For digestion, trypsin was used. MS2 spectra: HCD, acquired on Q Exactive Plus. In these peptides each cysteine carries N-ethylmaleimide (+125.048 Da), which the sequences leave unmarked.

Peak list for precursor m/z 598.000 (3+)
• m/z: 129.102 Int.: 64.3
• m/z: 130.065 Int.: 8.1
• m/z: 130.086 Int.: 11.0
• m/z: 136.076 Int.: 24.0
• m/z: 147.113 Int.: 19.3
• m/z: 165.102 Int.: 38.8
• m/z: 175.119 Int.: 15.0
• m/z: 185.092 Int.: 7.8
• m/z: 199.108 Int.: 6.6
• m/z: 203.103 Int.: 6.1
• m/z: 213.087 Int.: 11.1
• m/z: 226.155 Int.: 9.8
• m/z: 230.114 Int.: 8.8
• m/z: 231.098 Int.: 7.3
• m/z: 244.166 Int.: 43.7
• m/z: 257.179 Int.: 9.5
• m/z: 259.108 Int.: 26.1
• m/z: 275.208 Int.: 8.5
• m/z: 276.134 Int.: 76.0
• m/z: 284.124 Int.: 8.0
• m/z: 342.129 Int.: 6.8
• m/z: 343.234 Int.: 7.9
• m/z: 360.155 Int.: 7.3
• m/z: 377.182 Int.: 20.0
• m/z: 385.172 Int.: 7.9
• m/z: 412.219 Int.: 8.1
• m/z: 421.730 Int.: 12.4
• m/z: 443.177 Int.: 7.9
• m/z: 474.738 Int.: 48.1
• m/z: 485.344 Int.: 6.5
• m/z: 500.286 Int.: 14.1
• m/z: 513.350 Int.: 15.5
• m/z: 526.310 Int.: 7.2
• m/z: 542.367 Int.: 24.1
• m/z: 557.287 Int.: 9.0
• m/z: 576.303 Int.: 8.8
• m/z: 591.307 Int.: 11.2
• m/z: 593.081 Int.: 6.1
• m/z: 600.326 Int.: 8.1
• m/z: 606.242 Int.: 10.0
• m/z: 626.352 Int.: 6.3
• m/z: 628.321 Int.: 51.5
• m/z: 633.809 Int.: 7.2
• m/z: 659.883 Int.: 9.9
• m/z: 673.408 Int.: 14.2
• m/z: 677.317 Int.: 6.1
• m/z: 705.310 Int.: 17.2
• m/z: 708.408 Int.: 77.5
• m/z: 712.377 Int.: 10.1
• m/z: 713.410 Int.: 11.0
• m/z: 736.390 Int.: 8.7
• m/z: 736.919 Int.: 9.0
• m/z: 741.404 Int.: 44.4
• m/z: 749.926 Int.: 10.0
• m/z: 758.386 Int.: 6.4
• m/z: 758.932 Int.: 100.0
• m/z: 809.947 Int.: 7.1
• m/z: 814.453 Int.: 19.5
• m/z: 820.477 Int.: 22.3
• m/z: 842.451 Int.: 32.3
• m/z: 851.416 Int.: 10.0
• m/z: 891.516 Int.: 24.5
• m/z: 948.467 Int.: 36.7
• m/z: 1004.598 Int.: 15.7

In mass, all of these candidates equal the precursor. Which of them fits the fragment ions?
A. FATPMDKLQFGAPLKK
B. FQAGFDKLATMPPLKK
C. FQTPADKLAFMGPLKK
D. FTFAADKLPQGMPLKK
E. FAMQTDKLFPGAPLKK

C, i.e. FQTPADKLAFMGPLKK.

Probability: 99%
Fragment matches: y14^2 = 758.93, y13^2 = 708.41, b2 = 276.13, y1-H2O = 129.10, b2-NH3 = 259.11, y8 = 891.52, y5 = 542.37, y7 = 820.48, b3 = 377.18, y1 = 147.11, y9 = 1004.60, y6 = 673.41, y1-NH3 = 130.09, y14-H2O^2 = 749.93, y12^2 = 659.88, internal QT = 230.11, y2 = 275.21, internal PADK = 412.22, internal PAD = 284.12, internal TPAD = 385.17, b3-NH3 = 360.16, internal TP = 199.11, y4 = 485.34